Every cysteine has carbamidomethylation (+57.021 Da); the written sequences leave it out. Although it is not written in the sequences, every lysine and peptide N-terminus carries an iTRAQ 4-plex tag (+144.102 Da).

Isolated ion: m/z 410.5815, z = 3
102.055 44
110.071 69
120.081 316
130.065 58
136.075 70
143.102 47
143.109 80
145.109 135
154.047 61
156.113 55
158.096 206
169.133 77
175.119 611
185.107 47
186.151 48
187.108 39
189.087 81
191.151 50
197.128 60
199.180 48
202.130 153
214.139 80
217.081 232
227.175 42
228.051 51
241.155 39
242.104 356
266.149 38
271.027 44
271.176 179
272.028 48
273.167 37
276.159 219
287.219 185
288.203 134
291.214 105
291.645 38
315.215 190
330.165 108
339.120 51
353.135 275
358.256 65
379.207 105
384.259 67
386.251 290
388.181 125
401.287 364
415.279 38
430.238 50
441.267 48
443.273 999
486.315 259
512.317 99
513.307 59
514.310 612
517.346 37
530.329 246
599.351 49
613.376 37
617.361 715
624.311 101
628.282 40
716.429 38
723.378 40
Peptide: GLAGAVSELLR
How sure: high
Theoretical neutral mass: 1228.7261 Da; Intensity explained: 66%; Cleavages seen: 10 of 10; From protein: Talin-1 (Tln1, P26039); Residues: 614-624; Neutral mass: 1228.723 Da
Annotated peaks:
E immonium	102.055
whole tag	145.109
y1+	175.119
int. VS	187.108
int. SE-CO	189.087
int. LL-CO	199.180
b1+	202.130
int. SE	217.081
int. LL	227.175
y2-NH3+	271.176
a2+	287.219
y2+	288.203
b2+	315.215
int. SEL	330.165
a3+	358.256
y3-NH3+	384.259
b3+	386.251
y3+	401.287
a4+	415.279
b4+	443.273
a5+	486.315
y4-H2O+	512.317
y4-NH3+	513.307
b5+	514.310
y4+	530.329
y5-H2O+	599.351
b6+	613.376
y5+	617.361
y6+	716.429

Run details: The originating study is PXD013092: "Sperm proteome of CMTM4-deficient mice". The biological material was derived from Mus musculus. Sample details: material: sperm; itraq mix: Cmtm4 knockout and wild type. Enzyme: trypsin. Spectra were acquired on Q Exactive.